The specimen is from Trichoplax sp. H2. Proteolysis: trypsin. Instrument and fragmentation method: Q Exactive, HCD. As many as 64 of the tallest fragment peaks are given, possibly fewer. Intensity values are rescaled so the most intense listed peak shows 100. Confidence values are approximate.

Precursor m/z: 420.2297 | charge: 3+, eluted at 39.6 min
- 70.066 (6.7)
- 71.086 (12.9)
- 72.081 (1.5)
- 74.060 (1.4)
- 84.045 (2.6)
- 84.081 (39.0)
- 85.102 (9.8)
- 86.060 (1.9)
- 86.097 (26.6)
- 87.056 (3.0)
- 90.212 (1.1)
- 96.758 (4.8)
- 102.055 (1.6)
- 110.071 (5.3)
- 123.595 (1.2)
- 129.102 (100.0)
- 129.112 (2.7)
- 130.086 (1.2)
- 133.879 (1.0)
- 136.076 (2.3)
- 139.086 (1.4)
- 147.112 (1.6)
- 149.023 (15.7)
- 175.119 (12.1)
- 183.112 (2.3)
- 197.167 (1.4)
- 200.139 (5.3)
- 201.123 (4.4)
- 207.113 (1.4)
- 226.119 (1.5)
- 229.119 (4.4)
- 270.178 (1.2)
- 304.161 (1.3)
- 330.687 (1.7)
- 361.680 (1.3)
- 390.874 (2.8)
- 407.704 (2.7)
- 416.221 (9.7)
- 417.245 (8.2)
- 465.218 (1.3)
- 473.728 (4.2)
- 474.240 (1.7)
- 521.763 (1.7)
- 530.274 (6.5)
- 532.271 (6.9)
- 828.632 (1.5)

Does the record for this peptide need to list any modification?
No modifications to list.

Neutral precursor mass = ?
1257.667 Da, calculated as (m/z − 1.00728) × 3.

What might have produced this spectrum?
AKLDGNKDLER
Probability: 0.99

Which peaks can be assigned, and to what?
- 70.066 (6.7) [n/a]
- 71.086 (12.9) [n/a]
- 72.081 (1.5) [n/a]
- 74.060 (1.4) [n/a]
- 84.045 (2.6) [Imm-E-H2O]
- 84.081 (39.0) [Imm-K-NH3]
- 85.102 (9.8) [n/a]
- 86.060 (1.9) [n/a]
- 86.097 (26.6) [Imm-L/I]
- 87.056 (3.0) [Imm-N]
- 90.212 (1.1) [n/a]
- 96.758 (4.8) [n/a]
- 102.055 (1.6) [Imm-E]
- 110.071 (5.3) [n/a]
- 123.595 (1.2) [n/a]
- 129.102 (100.0) [n/a]
- 129.112 (2.7) [Imm-R]
- 130.086 (1.2) [n/a]
- 133.879 (1.0) [n/a]
- 136.076 (2.3) [n/a]
- 139.086 (1.4) [n/a]
- 147.112 (1.6) [n/a]
- 149.023 (15.7) [n/a]
- 175.119 (12.1) [y(1)]
- 183.112 (2.3) [b(2)-NH3]
- 197.167 (1.4) [n/a]
- 200.139 (5.3) [b(2)]
- 201.123 (4.4) [n/a]
- 207.113 (1.4) [n/a]
- 226.119 (1.5) [n/a]
- 229.119 (4.4) [n/a]
- 270.178 (1.2) [n/a]
- 304.161 (1.3) [y(2)]
- 330.687 (1.7) [y(5) 2+]
- 361.680 (1.3) [n/a]
- 390.874 (2.8) [n/a]
- 407.704 (2.7) [y(7)-NH3 2+]
- 416.221 (9.7) [y(7) 2+]
- 417.245 (8.2) [y(3)]
- 465.218 (1.3) [y(8)-NH3 2+]
- 473.728 (4.2) [y(8) 2+]
- 474.240 (1.7) [n/a]
- 521.763 (1.7) [y(9)-NH3 2+]
- 530.274 (6.5) [y(9) 2+]
- 532.271 (6.9) [y(4)]
- 828.632 (1.5) [n/a]

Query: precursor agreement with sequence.
Since the calculated m/z is 420.2298, the error works out to -0.4 ppm.

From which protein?
Isocitrate dehydrogenase [NADP] (TRIADDRAFT_23270, B3RRC0, Trichoplax adhaerens), residues 348 to 358.